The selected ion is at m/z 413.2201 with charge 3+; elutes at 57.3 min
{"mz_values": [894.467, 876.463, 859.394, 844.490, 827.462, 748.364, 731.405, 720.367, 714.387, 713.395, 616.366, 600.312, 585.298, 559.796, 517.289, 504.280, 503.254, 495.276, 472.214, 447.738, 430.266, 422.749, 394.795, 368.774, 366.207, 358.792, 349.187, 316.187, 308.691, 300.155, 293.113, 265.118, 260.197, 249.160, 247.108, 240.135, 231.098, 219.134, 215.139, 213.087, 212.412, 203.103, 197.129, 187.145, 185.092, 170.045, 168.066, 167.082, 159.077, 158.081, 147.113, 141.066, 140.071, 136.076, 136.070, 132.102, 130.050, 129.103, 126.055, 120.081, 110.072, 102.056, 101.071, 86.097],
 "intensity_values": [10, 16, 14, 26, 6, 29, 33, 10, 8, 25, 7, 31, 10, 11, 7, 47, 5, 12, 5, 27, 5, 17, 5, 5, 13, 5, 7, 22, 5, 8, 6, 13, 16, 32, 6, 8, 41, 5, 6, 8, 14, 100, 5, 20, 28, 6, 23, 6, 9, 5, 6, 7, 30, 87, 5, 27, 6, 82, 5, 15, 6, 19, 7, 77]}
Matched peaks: immonium L/I = 86.097; immonium E = 102.056; y1 = 132.102; immonium Y = 136.076; a2 = 203.103; b2-H2O = 213.087; b2 = 231.098; y2 = 260.197; internal-EY-CO = 265.118; internal-EY = 293.113; y5++ = 308.691; y6++ = 366.207; y7++ = 422.749; internal-DRAE = 472.214; y8-H2O++ = 495.276; y8++ = 504.280; y9-H2O++ = 559.796; y6-H2O = 713.395; y6 = 731.405; y7-NH3 = 827.462; y7 = 844.490
Peptide call: TEYLDRAEKL
P(correct): 99%
Alternative assignments: none
Formula: C54H88N14O19
Matched intensity: 51%
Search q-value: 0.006
Source protein: Vacuolar protein sorting-associated protein 4B (VPS4B, O75351)
Residues: 63-72
Organism: Homo sapiens
Neutral mass: 1236.638 Da

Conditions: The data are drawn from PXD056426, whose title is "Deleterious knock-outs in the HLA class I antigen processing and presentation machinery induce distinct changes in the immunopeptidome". Sample origin: Homo sapiens. A protease was not used on the sample before the peptides were measured. Tandem mass spectra were obtained on Q Exactive HF by means of HCD fragmentation.